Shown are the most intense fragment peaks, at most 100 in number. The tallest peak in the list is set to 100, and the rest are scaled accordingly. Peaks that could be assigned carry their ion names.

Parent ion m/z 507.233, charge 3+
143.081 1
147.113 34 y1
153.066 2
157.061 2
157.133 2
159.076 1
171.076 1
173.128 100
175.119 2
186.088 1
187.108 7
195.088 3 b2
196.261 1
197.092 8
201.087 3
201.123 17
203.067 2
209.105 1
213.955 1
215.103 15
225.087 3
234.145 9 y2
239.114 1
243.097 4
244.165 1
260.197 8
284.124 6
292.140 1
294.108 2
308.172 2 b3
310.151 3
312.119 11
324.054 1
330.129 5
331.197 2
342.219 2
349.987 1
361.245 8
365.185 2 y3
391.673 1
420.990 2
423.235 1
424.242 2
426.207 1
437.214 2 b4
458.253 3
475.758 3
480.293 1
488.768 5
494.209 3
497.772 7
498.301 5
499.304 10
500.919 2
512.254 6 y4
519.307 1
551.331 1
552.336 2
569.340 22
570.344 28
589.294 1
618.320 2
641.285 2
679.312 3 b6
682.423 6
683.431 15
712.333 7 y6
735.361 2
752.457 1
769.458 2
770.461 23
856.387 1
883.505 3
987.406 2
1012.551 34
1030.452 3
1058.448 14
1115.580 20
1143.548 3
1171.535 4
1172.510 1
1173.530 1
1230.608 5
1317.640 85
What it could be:
#1 GHLEQNEAEFMSK (0.90)
Monoisotopic mass: 1518.6773 Da; Bond coverage: 9 of 12; Observed mass: 1518.677 Da; Order not fixed by the main ion series: G1-H2, Q5-N6, A8-E9

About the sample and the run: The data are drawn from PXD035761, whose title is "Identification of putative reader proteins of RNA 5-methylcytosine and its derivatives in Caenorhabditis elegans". Material from Caenorhabditis elegans was analysed. Digest: trypsin. For these measurements the instrument was Q Exactive. Where isotope peaks gave a fragment's charge, it was converted to its singly charged m/z.